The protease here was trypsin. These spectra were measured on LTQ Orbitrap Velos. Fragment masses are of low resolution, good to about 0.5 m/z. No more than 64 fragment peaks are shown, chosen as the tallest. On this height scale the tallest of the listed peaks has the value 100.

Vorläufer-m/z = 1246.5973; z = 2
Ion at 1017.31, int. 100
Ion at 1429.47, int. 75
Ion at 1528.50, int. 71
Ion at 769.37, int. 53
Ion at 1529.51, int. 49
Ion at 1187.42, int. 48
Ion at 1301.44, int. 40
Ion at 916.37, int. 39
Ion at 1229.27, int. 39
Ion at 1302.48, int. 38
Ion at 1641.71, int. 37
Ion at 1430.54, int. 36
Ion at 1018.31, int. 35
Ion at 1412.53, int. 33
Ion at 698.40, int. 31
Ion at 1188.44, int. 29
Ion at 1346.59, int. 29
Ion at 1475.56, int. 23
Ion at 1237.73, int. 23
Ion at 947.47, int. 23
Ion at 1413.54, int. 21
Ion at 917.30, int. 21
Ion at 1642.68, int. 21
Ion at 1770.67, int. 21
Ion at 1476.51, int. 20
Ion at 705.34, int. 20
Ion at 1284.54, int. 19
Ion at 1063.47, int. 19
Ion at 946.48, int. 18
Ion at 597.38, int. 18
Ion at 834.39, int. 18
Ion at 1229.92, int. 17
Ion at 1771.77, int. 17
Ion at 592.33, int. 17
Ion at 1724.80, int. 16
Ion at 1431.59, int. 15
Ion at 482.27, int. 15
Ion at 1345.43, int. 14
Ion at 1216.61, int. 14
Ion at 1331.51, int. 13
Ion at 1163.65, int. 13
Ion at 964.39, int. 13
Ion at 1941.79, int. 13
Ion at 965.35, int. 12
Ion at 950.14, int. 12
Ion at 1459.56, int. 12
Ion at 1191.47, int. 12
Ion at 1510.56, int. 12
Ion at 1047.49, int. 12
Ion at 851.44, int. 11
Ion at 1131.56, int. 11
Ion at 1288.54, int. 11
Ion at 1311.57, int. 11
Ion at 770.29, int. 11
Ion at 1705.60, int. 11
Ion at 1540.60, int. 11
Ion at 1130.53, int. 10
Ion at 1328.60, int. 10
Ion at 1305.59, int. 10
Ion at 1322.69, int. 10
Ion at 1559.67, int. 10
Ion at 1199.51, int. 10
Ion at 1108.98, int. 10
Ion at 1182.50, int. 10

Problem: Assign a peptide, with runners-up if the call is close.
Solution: QFFEGLEIVQNGITFATDYSGR, 0.90

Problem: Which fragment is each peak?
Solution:
  482.27 y4
  698.40 y6
  705.34 b6-NH3
  769.37 y7
  770.29 y7 iso1
  834.39 b7-NH3
  851.44 b7
  916.37 y8
  917.30 y8 iso1
  946.48 b8-H2O
  947.47 b8-NH3
  964.39 b8
  1017.31 y9
  1018.31 y9 iso1
  1063.47 b9
  1108.98 y20++
  1130.53 y10
  1182.50 y21++
  1187.42 y11
  1188.44 y11 iso1
  1191.47 b10
  1237.73 p-H2O++
  1284.54 y12-NH3
  1288.54 b11-NH3
  1301.44 y12
  1302.48 y12 iso1
  1305.59 b11
  1345.43 b12-NH3
  1412.53 y13-NH3
  1413.54 y13-NH3 iso1
  1429.47 y13
  1430.54 y13 iso1
  1475.56 b13
  1476.51 b13 iso1
  1510.56 y14-H2O
  1528.50 y14
  1529.51 y14 iso1
  1559.67 b14-NH3
  1641.71 y15
  1642.68 y15 iso1
  1705.60 b15-H2O
  1770.67 y16
  1771.77 y16 iso1

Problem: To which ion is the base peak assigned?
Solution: You are looking at y9 at m/z 1017.31, which corresponds to the last 9 residues (TFATDYSGR), charge 1+.